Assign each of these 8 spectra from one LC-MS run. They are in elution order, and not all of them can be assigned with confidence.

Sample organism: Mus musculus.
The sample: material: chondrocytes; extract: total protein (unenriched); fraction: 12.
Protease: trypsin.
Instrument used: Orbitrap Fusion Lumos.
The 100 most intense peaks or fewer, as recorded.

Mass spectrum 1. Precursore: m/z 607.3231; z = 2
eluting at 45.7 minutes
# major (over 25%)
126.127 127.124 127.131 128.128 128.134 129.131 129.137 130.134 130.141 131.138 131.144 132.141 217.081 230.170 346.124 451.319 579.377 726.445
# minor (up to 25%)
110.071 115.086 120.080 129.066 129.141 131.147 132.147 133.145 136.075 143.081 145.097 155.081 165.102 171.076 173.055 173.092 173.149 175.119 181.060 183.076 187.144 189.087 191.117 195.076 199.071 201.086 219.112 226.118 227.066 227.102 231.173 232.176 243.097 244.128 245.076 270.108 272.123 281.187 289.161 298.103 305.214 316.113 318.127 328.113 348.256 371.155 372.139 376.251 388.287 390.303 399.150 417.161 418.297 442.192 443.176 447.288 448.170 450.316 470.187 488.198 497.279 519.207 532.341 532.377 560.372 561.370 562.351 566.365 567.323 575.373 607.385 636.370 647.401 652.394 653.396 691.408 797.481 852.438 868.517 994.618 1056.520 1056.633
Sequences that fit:
#1 TDEAAFQK[+304.2071] | firm
Species: Mus musculus
Measured neutral mass: 1212.632 Da
Fragment annotation:
126.127	reporter
128.128	reporter
127.131	reporter
130.141	reporter
130.134	reporter
128.134	reporter
129.131	reporter
129.137	reporter
131.138	reporter
127.124	reporter
131.144	reporter
451.319	y1
132.141	reporter
217.081	b2
346.124	b3
579.377	y2
726.445	y3
305.214	cleaved tag
562.351	y2-NH3
120.080	imm. F
245.076	int(DE)
316.113	int(DEA)
189.087	a2
797.481	y4
201.086	int(EA)
328.113	b3-H2O
417.161	b4
561.370	y2-H2O
399.150	b4-H2O
199.071	b2-H2O
191.117	int(AF-CO)
173.092	int(EA-CO)
318.127	a3
298.103	int(DEA-H2O)
183.076	int(EA-H2O)
470.187	b5-H2O
272.123	int(EAA)
133.145	reporter
143.081	int(AA)
132.147	reporter
219.112	int(AF)
488.198	b5
115.086	int(AA-CO)
227.066	int(DE-H2O)
129.141	reporter
131.147	reporter
868.517	y5

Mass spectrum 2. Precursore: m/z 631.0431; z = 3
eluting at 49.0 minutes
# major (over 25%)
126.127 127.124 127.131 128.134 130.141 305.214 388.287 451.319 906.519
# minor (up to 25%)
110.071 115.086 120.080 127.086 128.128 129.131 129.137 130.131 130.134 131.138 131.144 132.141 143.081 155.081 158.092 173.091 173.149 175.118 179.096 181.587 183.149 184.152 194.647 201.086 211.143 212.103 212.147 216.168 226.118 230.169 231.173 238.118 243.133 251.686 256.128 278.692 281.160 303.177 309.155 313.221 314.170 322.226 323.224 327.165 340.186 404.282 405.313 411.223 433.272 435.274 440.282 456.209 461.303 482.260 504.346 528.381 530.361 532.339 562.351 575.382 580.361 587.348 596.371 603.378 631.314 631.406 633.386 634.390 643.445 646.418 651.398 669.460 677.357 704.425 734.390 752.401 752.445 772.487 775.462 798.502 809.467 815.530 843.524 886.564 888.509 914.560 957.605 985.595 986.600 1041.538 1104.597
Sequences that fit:
#1 K[+304.2071]PLEAAAPGTAEK[+304.2071] | firm
Species: Mus musculus
Measured neutral mass: 1890.107 Da
Fragment annotation:
127.131	reporter
126.127	reporter
305.214	cleaved tag
906.519	y6
451.319	y1
128.134	reporter
130.141	reporter
127.124	reporter
130.134	reporter
129.131	reporter
131.144	reporter
131.138	reporter
132.141	reporter
128.128	reporter
580.361	y2
129.137	reporter
651.398	y3
772.487	b4
843.524	b5
809.467	y5
914.560	b6
340.186	int(PLE)
530.361	b2
888.509	y6-H2O
256.128	int(PGT)
411.223	int(PLEA)
752.445	y4
643.445	b3
562.351	y2-H2O
238.118	int(PGT-H2O)
815.530	a5
405.313	a1
886.564	a6
313.221	b3-H2O^2
957.605	a7
322.226	b3^2
482.260	int(PLEAA)
985.595	b7
327.165	int(APGT)
226.118	int(APG)
633.386	y3-H2O
314.170	int(LEA)
130.131	reporter
456.209	int(PGTAE)

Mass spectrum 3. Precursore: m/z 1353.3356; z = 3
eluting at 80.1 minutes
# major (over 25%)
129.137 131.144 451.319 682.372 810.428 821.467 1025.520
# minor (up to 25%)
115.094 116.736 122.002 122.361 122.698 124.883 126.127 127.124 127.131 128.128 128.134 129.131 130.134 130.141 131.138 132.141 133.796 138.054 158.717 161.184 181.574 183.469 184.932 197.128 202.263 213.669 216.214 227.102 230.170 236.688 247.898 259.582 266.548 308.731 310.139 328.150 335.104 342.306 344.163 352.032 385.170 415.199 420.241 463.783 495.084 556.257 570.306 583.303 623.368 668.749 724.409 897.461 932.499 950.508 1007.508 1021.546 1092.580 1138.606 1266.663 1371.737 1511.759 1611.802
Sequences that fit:
#1 [+304.2071]-DYVQSQLQGSEAAPETVEPSEAPVM[+15.9949]AAEPTGDK[+304.2071] with an M+2 precursor | tentative
#2 [+304.2071]-DYVQSQLQGSEAAPETVEP[+15.9949]SEAPVMAAEPTGDK[+304.2071] with an M+2 precursor | speculative
#3 [+304.2071]-DYVQSQLQGSEAAPETVEPSEAP[+15.9949]VMAAEPTGDK[+304.2071] with an M+2 precursor | speculative
#4 [+304.2071]-DYVQSQLQGSEAAP[+15.9949]ETVEPSEAPVMAAEPTGDK[+304.2071] with an M+2 precursor | speculative
The peaks do not settle the modification site.
Species: Mus musculus
Measured neutral mass: 4056.985 Da (M+2 peak)
Fragment annotation, taking the likeliest candidate:
821.467	y5
682.372	b3
1025.520	b6
810.428	b4
451.319	y1
131.144	reporter
129.137	reporter
130.134	reporter
128.128	reporter
583.303	b2
131.138	reporter
129.131	reporter
130.141	reporter
227.102	int(PE)
128.134	reporter
1092.580	y8
1266.663	b8
623.368	y3
127.124	reporter
310.139	int(PET-H2O)
126.127	reporter
127.131	reporter
1021.546	y7
1138.606	b7
132.141	reporter
556.257	int(PETVE)
1371.737	y11-CH4SO
897.461	b5
344.163	int(PVM[+15.9949])
420.241	b1
415.199	int(APVM[+15.9949])
932.499	y6-H2O
950.508	y6
197.128	int(PV)
1007.508	b6-H2O
385.170	int(PSEA)
724.409	y4
328.150	int(PET)

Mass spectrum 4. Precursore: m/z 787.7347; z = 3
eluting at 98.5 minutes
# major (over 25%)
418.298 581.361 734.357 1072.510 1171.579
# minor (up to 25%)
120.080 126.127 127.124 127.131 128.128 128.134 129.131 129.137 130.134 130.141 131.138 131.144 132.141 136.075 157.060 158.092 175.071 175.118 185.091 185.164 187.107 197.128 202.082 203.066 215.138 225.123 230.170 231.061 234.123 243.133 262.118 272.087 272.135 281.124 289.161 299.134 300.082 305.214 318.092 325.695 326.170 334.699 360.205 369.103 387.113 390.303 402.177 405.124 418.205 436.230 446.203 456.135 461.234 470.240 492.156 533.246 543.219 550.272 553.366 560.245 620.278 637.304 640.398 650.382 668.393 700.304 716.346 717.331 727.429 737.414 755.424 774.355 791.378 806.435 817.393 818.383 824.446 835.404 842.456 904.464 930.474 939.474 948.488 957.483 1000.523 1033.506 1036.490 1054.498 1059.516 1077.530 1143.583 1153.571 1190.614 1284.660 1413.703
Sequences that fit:
#1 [+304.2071]-LYSSSDDVIELTPSNFNR | firm
Species: Mus musculus
Measured neutral mass: 2360.182 Da
Fragment annotation:
1072.510	b7
734.357	y6
418.298	b1
581.361	b2
1171.579	b8
1077.530	y9
835.404	y7
668.393	b3
948.488	y8
755.424	b4
737.414	b4-H2O
957.483	b6
1190.614	y10
717.331	y6-NH3
637.304	y5
243.133	int(IE)
1059.516	y9-H2O
215.138	int(LT)
175.118	y1
318.092	int(SDD)
1054.498	b7-H2O
650.382	b3-H2O
390.303	a1
132.141	reporter
405.124	int(SSDD)
824.446	b5-H2O
129.131	reporter
418.205	y7^2
272.135	y2-NH3
550.272	y4
1143.583	a8
130.141	reporter
930.474	y8-H2O
299.134	int(PSN)
130.134	reporter
131.138	reporter
131.144	reporter
842.456	b5
126.127	reporter
305.214	cleaved tag
129.137	reporter
128.134	reporter
203.066	int(SD)
128.128	reporter
533.246	y4-NH3
1284.660	b9
127.124	reporter
127.131	reporter
436.230	y3
136.075	imm. Y
553.366	a2
175.071	int(SS)
281.124	int(PSN-H2O)
716.346	y6-H2O
262.118	int(NF)
446.203	int(PSNF)
289.161	y2
157.060	int(SS-H2O)
234.123	int(NF-CO)
300.082	int(SDD-H2O)
1413.703	b10
202.082	int(SN)
817.393	y7-H2O
120.080	imm. F
640.398	a3
818.383	y7-NH3
158.092	y1-NH3
1153.571	b8-H2O
620.278	y5-NH3
727.429	a4
225.123	int(IE-H2O)
560.245	int(PSNFN)
185.091	int(PS)
939.474	b6-H2O
197.128	int(LT-H2O)
231.061	int(DD)

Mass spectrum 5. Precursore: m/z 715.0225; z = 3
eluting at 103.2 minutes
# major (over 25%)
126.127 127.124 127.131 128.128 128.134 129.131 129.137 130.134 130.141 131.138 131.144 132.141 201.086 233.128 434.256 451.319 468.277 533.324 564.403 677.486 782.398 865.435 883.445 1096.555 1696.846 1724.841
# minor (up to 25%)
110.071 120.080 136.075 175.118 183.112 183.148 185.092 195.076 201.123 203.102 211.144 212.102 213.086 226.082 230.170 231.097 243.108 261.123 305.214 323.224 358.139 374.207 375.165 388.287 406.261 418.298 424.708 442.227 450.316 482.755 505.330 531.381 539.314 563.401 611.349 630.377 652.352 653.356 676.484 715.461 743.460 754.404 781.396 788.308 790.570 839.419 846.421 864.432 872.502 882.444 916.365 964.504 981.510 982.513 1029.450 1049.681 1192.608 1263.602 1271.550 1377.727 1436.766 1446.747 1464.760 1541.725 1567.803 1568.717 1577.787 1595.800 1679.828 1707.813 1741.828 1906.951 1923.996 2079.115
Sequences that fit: none found
Measured neutral mass: 2142.046 Da

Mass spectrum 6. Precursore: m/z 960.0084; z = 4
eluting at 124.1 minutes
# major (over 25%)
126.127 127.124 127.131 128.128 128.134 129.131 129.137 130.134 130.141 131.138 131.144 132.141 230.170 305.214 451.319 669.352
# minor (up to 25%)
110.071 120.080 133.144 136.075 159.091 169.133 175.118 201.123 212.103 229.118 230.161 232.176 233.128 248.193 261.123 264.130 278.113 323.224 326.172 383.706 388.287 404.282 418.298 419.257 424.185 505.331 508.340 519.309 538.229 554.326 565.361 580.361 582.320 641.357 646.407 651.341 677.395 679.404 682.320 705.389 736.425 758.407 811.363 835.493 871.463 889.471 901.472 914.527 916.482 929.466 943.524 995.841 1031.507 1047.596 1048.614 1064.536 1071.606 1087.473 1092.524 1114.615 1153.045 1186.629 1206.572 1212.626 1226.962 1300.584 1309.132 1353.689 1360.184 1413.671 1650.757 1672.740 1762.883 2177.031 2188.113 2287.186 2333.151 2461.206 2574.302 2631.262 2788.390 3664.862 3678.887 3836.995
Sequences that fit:
#1 [+304.2071]-NYSPYYNTIDDLK[+304.2071]DQIVDLTVGNNK[+304.2071] with a sodium ion in place of a proton (+21.982 Da); the site is not settled | good
Species: Homo sapiens
Measured neutral mass: 3836.004 Da
Fragment annotation:
129.137	reporter
132.141	reporter
129.131	reporter
130.134	reporter
131.138	reporter
130.141	reporter
128.134	reporter
127.131	reporter
131.144	reporter
128.128	reporter
669.352	b3
127.124	reporter
126.127	reporter
451.319	y1
305.214	cleaved tag
736.425	y4
2788.390	b18
419.257	b1
582.320	b2
136.075	imm. Y
929.466	b5
651.341	b3-H2O
565.361	y2
554.326	a2
641.357	a3
835.493	y5
3836.995	precursor
2333.151	b14
679.404	y3
1092.524	b6
2461.206	b15
901.472	a5
1064.536	a6
1672.740	b11
2574.302	b16
1206.572	b7
538.229	int(PYYN)
424.185	int(PYY)
133.144	reporter

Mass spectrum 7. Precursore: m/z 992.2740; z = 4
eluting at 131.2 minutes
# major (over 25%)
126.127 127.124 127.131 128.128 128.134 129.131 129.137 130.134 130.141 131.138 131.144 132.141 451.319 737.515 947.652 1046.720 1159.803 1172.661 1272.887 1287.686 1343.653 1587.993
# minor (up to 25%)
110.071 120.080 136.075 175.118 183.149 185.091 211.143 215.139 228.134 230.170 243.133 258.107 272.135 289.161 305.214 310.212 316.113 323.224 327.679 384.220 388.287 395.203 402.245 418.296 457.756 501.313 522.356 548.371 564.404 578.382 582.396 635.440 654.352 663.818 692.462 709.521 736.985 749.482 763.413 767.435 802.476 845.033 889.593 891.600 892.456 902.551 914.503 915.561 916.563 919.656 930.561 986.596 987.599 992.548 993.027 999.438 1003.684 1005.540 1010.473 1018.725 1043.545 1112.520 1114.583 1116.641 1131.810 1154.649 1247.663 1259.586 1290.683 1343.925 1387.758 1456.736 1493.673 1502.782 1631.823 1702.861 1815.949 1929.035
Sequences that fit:
#1 [+304.2071]-PHDIFEANDLFENGNMTQVQTTLVALAGLAK[+304.2071] | good
Species: Mus musculus
Measured neutral mass: 3965.067 Da
Fragment annotation:
129.131	reporter
132.141	reporter
130.134	reporter
1343.653	b9
128.128	reporter
129.137	reporter
128.134	reporter
451.319	y1
131.138	reporter
127.124	reporter
130.141	reporter
131.144	reporter
127.131	reporter
126.127	reporter
305.214	cleaved tag
522.356	y2
692.462	y4
1456.736	b10
1043.545	b6
120.080	imm. F
384.220	b4^2
327.679	b3^2
1114.583	b7
654.352	b3
663.818	b9-NH3^2
767.435	b4
635.440	y3
457.756	b5^2
110.071	imm. H
914.503	b5

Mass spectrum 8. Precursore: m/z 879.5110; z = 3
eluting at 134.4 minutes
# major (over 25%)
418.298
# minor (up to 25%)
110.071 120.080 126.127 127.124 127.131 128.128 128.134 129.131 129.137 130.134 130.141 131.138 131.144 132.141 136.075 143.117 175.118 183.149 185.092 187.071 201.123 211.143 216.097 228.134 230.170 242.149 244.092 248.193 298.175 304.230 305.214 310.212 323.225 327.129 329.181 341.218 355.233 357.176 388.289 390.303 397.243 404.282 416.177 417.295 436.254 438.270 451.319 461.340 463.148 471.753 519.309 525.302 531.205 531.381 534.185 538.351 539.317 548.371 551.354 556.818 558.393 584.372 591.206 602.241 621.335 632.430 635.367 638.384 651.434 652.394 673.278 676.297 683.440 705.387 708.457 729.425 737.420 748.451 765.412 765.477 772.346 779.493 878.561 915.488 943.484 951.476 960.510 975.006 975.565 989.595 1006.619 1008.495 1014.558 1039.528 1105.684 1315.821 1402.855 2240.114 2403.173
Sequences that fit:
#1 [+304.2071]-IPC[+47.9847]VDAGLISPLVQLLNSK[+304.2071] | good
Measured neutral mass: 2635.511 Da
Fragment annotation:
418.298	b1
390.303	a1
538.351	y2
451.319	y1
652.394	y3
305.214	cleaved tag
131.138	reporter
129.131	reporter
128.134	reporter
765.477	y4
131.144	reporter
130.141	reporter
130.134	reporter
132.141	reporter
128.128	reporter
129.137	reporter
127.124	reporter
126.127	reporter
127.131	reporter
211.143	int(PL)
765.412	b4
183.149	int(PL-CO)
1006.619	y6
463.148	int(PC[+47.9847]VD)
298.175	int(ISP)
989.595	y6-NH3
1008.495	b7
438.270	int(PLVQ)
310.212	int(PLV)
185.092	int(SP)
357.176	int(DAGL)
228.134	int(VQ)
635.367	y3-NH3
201.123	int(IS)
1315.821	y9
951.476	b6
551.354	int(PLVQL)
534.185	int(PC[+47.9847]VDA)
748.451	y4-NH3
341.218	int(LVQ)
1105.684	y7
242.149	int(QL)
397.243	int(SPLV)
1402.855	y10
244.092	int(DAG)
187.071	int(DA)
737.420	a4
591.206	int(PC[+47.9847]VDAG)
355.233	int(QLL)